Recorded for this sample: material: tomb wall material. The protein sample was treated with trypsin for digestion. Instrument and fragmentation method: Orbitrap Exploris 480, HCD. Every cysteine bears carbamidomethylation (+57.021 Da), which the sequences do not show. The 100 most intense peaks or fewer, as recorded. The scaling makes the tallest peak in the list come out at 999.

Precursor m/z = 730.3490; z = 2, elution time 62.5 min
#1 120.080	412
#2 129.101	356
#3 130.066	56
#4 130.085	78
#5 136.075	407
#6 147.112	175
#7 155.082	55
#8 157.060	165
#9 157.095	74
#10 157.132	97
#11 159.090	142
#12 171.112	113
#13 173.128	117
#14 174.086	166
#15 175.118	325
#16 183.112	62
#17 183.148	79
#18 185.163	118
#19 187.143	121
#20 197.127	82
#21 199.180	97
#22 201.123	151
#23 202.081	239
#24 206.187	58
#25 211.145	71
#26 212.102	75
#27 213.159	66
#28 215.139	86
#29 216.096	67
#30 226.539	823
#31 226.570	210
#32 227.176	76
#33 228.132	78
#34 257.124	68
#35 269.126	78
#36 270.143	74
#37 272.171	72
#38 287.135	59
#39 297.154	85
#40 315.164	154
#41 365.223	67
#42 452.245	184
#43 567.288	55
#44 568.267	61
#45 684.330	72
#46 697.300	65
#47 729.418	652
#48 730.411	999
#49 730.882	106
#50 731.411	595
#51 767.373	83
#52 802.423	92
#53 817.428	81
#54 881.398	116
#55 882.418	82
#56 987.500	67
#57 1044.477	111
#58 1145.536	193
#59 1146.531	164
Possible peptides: {"NSITYNEWSFAK": "99%"}
Mods: none
Molecular formula: C67H94N16O21
Monoisotopic mass: 1458.6779 Da
Backbone bonds with an ion: 8 of 11
Observed mass: 1458.683 Da
Order not shown by the fragments: N1-S2, E7-W8, F10-A11
Fragment ions: 147.112 y(1), 365.223 y(3), 452.245 y(4), 767.373 y(6), 881.398 y(7), 1044.477 y(8), 1145.536 y(9), 202.081 b(2), 315.164 b(3), 129.101 y(1)-H2O, 130.085 y(1)-NH3, 201.123 y(2)-NH3, 297.154 b(3)-H2O, 174.086 a(2), 120.080 immonium F, 136.075 immonium Y, 159.090 immonium W, 1146.531 y(9)+i